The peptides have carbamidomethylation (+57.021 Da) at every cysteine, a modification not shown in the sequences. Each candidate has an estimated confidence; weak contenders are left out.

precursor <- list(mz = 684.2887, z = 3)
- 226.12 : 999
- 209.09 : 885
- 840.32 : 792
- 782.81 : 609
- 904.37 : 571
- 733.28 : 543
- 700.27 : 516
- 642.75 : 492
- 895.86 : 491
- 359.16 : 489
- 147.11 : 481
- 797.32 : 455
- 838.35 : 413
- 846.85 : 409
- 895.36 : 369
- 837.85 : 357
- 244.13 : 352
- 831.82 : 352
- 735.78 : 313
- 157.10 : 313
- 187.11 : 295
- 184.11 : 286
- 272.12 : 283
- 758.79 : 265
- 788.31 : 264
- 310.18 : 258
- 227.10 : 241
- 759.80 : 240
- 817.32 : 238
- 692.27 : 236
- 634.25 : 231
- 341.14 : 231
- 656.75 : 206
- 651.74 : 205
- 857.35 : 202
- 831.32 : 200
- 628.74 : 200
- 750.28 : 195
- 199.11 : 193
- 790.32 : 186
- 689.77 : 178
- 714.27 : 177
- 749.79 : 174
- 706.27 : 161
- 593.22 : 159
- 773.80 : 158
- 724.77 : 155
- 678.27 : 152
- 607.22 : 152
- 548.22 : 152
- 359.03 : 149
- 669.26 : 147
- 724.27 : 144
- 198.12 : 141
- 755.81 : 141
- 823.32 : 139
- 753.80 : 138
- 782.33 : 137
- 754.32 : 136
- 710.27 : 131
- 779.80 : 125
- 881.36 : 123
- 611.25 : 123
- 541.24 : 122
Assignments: {"147.11": "y1", "226.12": "b2-H2O", "227.10": "b2-NH3", "244.13": "b2", "310.18": "y2", "341.14": "b3-H2O", "359.16": "b3", "541.24": "y4", "753.80": "y11^2+", "755.81": "b12^2+", "788.31": "y12-H2O^2+", "797.32": "y12^2+", "837.85": "y13-H2O^2+", "838.35": "b7-NH3", "846.85": "y13^2+", "895.36": "y14-H2O^2+", "895.86": "y14-NH3^2+", "904.37": "y14^2+"}
Putative IDs:
- DKDVSYFFLNENCAYK plus a calcium ion in place of two protons (+37.947 Da), site not determined 30%
Precursor neutral mass: 2049.844 Da

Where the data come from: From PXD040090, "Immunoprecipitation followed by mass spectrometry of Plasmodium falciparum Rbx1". The biological source of the sample is Plasmodium falciparum 3D7. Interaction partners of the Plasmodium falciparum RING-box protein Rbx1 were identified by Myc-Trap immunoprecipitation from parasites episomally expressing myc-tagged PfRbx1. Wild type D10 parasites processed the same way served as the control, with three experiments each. Sample details: treatment: Myc-Trap immunoprecipitation; extract: anti-Myc immunoprecipitate eluate. Proteins were proteolysed with trypsin. Fragmentation was carried out by HCD, with Q Exactive HF as the instrument.